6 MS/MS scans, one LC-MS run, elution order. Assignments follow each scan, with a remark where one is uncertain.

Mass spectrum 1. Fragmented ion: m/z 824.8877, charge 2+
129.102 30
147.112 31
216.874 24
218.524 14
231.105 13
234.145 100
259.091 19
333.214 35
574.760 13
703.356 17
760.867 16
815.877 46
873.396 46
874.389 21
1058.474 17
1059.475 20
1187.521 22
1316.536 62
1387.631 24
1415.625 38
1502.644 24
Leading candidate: EDRETLEGQEEVSK
Reliability: 0.90
Annotation: 147.112 (y1) | 234.145 (y2) | 333.214 (y3) | 873.396 (b7) | 1058.474 (b9) | 1187.521 (b10) | 1415.625 (b12) | 1502.644 (b13) | 129.102 (y1-H2O) | 1387.631 (a12) | 815.877 (p-H2O²⁺) | 259.091 (internal EE) | 874.389 (b7 isotope) | 1059.475 (b9 isotope)

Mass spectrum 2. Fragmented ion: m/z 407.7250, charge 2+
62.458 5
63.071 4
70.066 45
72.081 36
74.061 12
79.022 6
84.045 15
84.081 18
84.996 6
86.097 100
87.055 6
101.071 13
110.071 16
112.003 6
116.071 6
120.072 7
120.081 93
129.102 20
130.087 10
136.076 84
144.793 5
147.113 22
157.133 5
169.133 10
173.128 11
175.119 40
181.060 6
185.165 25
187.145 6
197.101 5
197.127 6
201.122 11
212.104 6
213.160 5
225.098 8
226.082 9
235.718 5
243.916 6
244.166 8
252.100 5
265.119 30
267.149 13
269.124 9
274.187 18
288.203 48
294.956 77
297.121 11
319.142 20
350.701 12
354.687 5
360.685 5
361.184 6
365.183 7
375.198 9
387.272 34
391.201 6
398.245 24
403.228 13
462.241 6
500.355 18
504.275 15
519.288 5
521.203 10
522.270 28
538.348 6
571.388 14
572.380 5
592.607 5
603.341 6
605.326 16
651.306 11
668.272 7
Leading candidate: NPVTDLR
Reliability: 0.95
Annotation: 175.119 (y1) | 288.203 (y2) | 403.228 (y3) | 504.275 (y4) | 603.341 (y5) | 350.701 (y6²⁺) | 212.104 (b2) | 87.055 (a1) | 70.066 (imm. P) | 72.081 (imm. V) | 74.061 (imm. T) | 86.097 (imm. L/I)

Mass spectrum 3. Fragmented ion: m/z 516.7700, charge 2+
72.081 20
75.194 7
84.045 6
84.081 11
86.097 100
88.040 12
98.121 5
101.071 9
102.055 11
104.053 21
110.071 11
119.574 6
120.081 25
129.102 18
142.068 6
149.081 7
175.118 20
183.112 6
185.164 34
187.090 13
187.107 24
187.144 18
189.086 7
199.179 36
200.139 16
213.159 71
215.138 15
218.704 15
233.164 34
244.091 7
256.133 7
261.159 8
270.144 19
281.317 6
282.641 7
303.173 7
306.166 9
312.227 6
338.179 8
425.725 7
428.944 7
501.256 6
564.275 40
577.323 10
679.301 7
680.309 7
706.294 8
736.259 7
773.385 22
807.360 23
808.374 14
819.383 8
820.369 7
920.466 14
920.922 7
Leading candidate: no confident match

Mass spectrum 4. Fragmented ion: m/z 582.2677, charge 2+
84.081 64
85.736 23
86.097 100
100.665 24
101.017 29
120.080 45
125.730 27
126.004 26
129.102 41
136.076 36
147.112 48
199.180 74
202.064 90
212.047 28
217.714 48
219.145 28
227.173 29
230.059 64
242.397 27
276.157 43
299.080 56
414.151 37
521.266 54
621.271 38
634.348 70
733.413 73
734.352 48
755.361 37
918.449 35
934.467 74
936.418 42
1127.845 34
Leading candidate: no confident match

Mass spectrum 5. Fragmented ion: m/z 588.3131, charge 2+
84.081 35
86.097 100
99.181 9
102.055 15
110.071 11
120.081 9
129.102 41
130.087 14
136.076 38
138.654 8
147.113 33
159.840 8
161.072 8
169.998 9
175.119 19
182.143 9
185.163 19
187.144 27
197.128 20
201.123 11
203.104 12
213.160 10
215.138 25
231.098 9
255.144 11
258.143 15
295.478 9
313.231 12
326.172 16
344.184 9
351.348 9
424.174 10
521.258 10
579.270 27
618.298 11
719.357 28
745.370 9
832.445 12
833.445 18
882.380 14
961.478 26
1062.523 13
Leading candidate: ITELTEENVK
Reliability: 0.95
Annotation: 147.113 (y1) | 618.298 (y5) | 719.357 (y6) | 832.445 (y7) | 961.478 (y8) | 1062.523 (y9) | 215.138 (b2) | 344.184 (b3) | 129.102 (y1-H2O) | 130.087 (y1-NH3) | 197.128 (b2-H2O) | 326.172 (b3-H2O) | 187.144 (a2) | 203.104 (internal TE-CO) | 231.098 (internal TE) | 84.081 (imm. K-NH3) | 86.097 (imm. L/I) | 102.055 (imm. E)

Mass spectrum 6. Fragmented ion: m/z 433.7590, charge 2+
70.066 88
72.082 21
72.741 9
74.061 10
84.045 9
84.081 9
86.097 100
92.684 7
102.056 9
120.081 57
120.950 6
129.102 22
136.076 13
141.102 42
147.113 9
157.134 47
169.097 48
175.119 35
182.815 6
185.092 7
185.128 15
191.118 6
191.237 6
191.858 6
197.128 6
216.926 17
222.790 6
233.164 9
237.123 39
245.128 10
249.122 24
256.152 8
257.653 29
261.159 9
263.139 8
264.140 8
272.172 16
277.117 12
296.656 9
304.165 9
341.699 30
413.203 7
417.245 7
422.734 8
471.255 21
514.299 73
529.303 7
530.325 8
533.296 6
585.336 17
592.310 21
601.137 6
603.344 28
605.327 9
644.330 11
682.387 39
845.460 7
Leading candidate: ALPAPIER
Reliability: 0.95
Annotation: 175.119 (y1) | 304.165 (y2) | 417.245 (y3) | 514.299 (y4) | 257.653 (y4²⁺) | 585.336 (y5) | 682.387 (y6) | 341.699 (y6²⁺) | 185.128 (b2) | 157.134 (a2) | 141.102 (internal PA-CO) | 169.097 (internal PA) | 70.066 (imm. P) | 84.045 (imm. E-H2O) | 86.097 (imm. L/I) | 102.056 (imm. E)

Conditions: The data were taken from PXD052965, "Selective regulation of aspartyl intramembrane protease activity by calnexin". Source organism: Mus musculus. The study characterises the in vivo interactome of the testis-specific intramembrane protease SPPL2c. SPPL2c complexes were immunoprecipitated with anti-SPPL2c beads from testis lysates of wild type and SPPL2c-deficient mice and analysed by label-free LC-MS/MS to find co-purified partners. The sample: material: testis; treatment: immunoprecipitation with anti-SPPL2c beads; extract: 0.5% DDM lysate, on-bead tryptic digest. The protease used was trypsin. MS used: Q Exactive HF.